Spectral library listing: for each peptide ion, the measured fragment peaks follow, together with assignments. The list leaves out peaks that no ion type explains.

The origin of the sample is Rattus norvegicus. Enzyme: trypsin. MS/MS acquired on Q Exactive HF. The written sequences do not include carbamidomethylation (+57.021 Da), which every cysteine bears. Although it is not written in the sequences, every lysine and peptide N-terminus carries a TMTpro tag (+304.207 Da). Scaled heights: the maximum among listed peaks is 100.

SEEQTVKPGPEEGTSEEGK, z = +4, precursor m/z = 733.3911
217.082=2 internal SE;
227.103=2 internal PE;
305.215=9 intact tag;
356.145=2 internal PEE;
381.177=3 internal PGPE;
451.320=7 y1;
508.342=27 y2;
510.219=4 internal PGPEE;
521.289=4 b2;
619.374=3 y3-H2O;
637.385=16 y3;
650.331=7 b3;
766.427=6 y4;
778.391=5 b4;
853.460=6 y5;
861.427=8 b5-H2O;
879.437=8 b5;
978.508=4 b6;
1011.537=2 y7;
1366.665=3 y10;
1382.815=12 a7;
1392.795=5 b7-H2O;
1410.809=100 b7;
1502.731=6 y12-H2O;
1520.740=17 y12;
1564.885=6 b9;
1790.977=3 b11;
1953.040=3 y13;
1977.044=3 b13
Assignment confidence: 99%